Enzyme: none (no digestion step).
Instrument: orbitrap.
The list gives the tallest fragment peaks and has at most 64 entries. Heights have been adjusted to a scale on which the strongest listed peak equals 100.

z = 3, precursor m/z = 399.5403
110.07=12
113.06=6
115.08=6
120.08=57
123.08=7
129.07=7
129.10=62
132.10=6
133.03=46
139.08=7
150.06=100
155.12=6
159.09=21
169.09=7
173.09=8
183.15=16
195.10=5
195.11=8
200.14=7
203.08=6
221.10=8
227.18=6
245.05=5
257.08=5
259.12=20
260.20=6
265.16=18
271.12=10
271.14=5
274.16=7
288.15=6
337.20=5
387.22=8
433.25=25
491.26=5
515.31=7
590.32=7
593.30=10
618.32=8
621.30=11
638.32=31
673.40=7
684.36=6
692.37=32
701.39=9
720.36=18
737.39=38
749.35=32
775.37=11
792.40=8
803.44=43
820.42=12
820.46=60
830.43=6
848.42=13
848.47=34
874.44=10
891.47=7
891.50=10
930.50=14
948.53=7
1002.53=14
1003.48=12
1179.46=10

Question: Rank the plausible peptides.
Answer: KVMRWFQAM (prob. 99%)

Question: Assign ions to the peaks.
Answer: 150.06: y1 | 221.10: y2 | 515.31: b4 | 701.39: b5 | 848.47: b6 | 684.36: b5-NH3 | 673.40: a5 | 820.46: a6 | 387.22: internal VMR | 618.32: internal RWFQ | 621.30: internal MRWF | 120.08: imm(F) | 159.09: imm(W)

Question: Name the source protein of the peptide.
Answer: Interleukin-32 (IL32, P24001), residues 153 to 161.

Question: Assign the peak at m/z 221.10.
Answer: m/z 221.10, ion y2, the last 2 residues (AM), charge 1+.